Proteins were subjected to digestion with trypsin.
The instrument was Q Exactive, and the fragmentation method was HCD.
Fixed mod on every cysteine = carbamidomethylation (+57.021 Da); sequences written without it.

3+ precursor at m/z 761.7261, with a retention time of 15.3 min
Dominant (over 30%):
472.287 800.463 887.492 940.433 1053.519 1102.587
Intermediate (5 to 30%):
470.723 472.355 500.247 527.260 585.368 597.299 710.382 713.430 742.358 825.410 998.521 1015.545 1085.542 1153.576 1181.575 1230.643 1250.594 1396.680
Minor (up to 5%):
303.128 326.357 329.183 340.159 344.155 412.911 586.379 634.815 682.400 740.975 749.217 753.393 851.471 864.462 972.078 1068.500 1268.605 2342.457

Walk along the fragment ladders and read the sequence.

Precursor record: m/z 761.7261 | charge 3+ | neutral mass 2282.156 Da.

y series, C-terminal residue first, counted from water plus a proton (19.018):
y? 472.287: +453.269 = an unassigned stretch
y? 585.368: +113.081 = L/I
y? 713.430: +128.062 = Q
y? 800.463: +87.033 = S
y? 887.492: +87.029 = S
y? 1015.545: +128.053 = Q
y? 1102.587: +87.042 = S
y? 1230.643: +128.056 = Q
What remains between the final y ion and the whole peptide (MH+)? 1052.52 = an unassigned stretch

b ions, from the N-terminus, starting at a proton (1.007):
b? 500.247: +499.240 = an unassigned stretch
b? 597.299: +97.052 = P
b? 710.382: +113.083 = L/I
b? 825.410: +115.028 = D
b? 940.433: +115.023 = D
b? 1053.519: +113.086 = L/I
b? 1181.575: +128.056 = Q
b? 1268.605: +87.030 = S
b? 1396.680: +128.075 = Q

These singly charged ions give only part of the sequence: [499.240 Da]PLDDLQSQSSQL[453.269 Da]. I and L are not distinguished.

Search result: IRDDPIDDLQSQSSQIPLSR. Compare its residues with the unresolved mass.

- IRDD: calculated 499.239, observed 499.240
- PLSR: calculated 453.270, observed 453.269
The peptide's calculated mass is 2282.150 Da.

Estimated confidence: almost certain, 99%
Assigned peaks: 303.128: internal SQS, 329.183: internal LQS, 344.155: internal QSQ, 470.723: b8 2+, 472.287: y4, 500.247: b4, 527.260: b9 2+, 585.368: y5, 597.299: b5, 634.815: b11 2+, 710.382: b6, 713.430: y6, 742.358: b13 2+, 800.463: y7, 825.410: b7, 887.492: y8, 940.433: b8, 998.521: y9-NH3, 1015.545: y9, 1053.519: b9, 1085.542: y19 2+, 1102.587: y10, 1181.575: b10, 1230.643: y11, 1250.594: b11-H2O, 1268.605: b11, 1396.680: b12